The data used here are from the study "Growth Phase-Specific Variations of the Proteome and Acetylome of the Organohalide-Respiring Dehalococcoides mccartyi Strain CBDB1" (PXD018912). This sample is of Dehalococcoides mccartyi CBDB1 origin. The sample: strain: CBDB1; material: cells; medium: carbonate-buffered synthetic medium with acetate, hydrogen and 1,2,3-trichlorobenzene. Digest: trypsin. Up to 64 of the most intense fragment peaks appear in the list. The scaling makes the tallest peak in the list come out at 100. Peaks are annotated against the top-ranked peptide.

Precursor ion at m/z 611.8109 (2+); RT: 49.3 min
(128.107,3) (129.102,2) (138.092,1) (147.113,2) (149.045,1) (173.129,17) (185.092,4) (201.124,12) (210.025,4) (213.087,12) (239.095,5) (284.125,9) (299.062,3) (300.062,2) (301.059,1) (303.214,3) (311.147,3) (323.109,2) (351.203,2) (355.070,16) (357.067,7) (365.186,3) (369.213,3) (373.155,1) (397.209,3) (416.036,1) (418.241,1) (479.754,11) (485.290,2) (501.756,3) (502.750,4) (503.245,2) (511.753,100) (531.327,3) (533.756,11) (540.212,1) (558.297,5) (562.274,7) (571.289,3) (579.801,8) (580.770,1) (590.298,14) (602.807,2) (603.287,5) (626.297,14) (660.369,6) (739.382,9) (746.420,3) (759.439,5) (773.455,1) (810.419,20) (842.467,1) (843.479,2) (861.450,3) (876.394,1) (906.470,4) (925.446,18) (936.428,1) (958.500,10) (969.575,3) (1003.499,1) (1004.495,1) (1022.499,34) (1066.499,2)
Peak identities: {"y1-H2O": 129.102, "y1": 147.113, "a2": 173.129, "int(PD-CO)": 185.092, "b2": 201.124, "int(PD)": 213.087, "int(PDA)": 284.125, "y3": 365.186, "int(PDAI)": 397.209, "y9-CH4SO^2+": 479.754, "y9-H2O^2+": 502.750, "y9-NH3^2+": 503.245, "y9^2+": 511.753, "y10^2+": 562.274, "prec-H2O^2+": 602.807, "y5": 626.297, "y6": 739.382, "y7-CH4SO": 746.420, "y7": 810.419, "y8-CH4SO": 861.450, "y8": 925.446, "y9-CH4SO": 958.500, "y9-H2O": 1004.495, "y9": 1022.499}
Candidate: VTPDAINFM(+15.99)AK - 0.99
Theoretical neutral mass: 1221.6064 Da
Intensity explained: 67%
Bond coverage: 8 of 10
Species: Dehalococcoides mccartyi
Precursor neutral mass: 1221.607 Da